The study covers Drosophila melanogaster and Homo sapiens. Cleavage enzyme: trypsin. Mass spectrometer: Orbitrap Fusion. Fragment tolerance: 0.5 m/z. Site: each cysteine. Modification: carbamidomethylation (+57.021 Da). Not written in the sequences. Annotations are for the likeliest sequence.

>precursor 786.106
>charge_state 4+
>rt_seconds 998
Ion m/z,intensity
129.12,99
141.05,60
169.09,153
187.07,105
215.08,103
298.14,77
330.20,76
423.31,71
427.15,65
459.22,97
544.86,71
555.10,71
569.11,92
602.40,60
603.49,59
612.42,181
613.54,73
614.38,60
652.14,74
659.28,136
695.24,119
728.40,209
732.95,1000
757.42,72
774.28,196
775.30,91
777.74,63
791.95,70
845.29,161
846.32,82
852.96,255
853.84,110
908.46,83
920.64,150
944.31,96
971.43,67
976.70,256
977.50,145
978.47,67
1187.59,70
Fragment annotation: y3 +HFR = 459.22, y5 +AE = 659.28, y5^2 = 330.20, y6 +D = 774.28, y7 +A = 845.29, y7^2 = 423.31, y9^2 +NE = 544.86, y10^2 +D = 602.40, y15^2 = 852.96, y15^3 = 569.11, y20^3 = 791.95, y23^3 +EEK = 920.64, y24^3 +A = 944.31, y25^3 +P = 976.70, b2 +VD = 215.08, y6-NH3 = 757.42, y16-H2O^2 = 908.46, a2 = 187.07, y6+i = 775.30, y7+i = 846.32
Top candidate: VDPAEEKPQWKEPESSTDNEADAEHFR
How sure: very strong, 99%
Modifications: none
Formula: C134H197N37O51
Bonds covered: 11 of 26
Residues whose order the peaks leave open: V1-D2, E5-K7, P8-E12, P13-T17, N19-E20, A23-E24, H25-R27